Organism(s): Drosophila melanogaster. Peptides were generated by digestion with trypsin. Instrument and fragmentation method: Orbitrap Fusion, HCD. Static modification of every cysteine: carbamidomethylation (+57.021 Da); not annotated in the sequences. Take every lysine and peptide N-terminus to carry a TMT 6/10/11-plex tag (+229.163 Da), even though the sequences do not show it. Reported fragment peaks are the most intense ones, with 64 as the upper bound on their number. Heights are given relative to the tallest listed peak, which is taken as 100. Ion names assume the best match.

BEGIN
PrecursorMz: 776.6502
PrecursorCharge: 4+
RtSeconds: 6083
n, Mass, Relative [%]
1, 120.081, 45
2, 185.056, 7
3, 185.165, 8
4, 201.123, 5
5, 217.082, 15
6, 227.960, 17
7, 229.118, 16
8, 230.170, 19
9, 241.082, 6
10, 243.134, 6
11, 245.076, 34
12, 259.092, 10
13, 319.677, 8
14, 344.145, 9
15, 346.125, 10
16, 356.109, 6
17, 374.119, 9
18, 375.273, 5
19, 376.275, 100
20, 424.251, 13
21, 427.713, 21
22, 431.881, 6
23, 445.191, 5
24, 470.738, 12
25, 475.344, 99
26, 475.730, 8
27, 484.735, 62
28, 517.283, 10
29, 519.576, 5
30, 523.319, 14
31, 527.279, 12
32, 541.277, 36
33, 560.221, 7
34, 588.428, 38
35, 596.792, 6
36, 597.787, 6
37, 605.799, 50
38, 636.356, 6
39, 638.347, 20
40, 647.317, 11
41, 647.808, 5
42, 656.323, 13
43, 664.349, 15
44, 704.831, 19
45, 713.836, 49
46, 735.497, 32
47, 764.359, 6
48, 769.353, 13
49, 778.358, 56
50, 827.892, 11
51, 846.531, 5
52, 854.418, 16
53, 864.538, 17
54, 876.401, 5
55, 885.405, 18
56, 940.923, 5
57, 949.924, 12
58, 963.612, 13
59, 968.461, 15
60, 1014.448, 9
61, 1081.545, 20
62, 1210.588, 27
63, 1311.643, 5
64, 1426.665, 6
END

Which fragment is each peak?
y1 at 376.275, y2 at 475.344, y3 at 588.428, y4 at 735.497, y5 at 864.538, y6 at 963.612, b2 at 424.251, b3 at 523.319, b4 at 638.347, b4++ at 319.677, b6 at 854.418, b6++ at 427.713, b7 at 968.461, b7++ at 484.735, b8 at 1081.545, b8++ at 541.277, b9 at 1210.588, b9++ at 605.799, b10 at 1311.643, b10++ at 656.323, b11 at 1426.665, b11++ at 713.836, b12++ at 778.358, b13++ at 827.892, b14++ at 885.405, b15++ at 949.924, b16++ at 1014.448, y5-H2O at 846.531, b7-H2O++ at 475.730, b9-H2O++ at 596.792, b10-H2O++ at 647.317, b10-NH3++ at 647.808, b11-H2O++ at 704.831, b12-H2O++ at 769.353, b14-H2O++ at 876.401, b15-H2O++ at 940.923, EV-CO internal at 201.123, DT internal at 217.082, EV internal at 229.118, EE-H2O internal at 241.082, LE internal at 243.134, DE internal at 245.076, EE internal at 259.092, DEV internal at 344.145, ETD internal at 346.125, DEE-H2O internal at 356.109, DEE internal at 374.119, TDEV internal at 445.191, imm F at 120.081, whole tag at 230.170

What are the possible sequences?
GHVDTDNLETDEVDEEIVEFLVK
Probability correct: 99%

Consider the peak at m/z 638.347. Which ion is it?
The peak at m/z 638.347 comes from b4, that is, the first 4 residues (GHVD), charge 1+.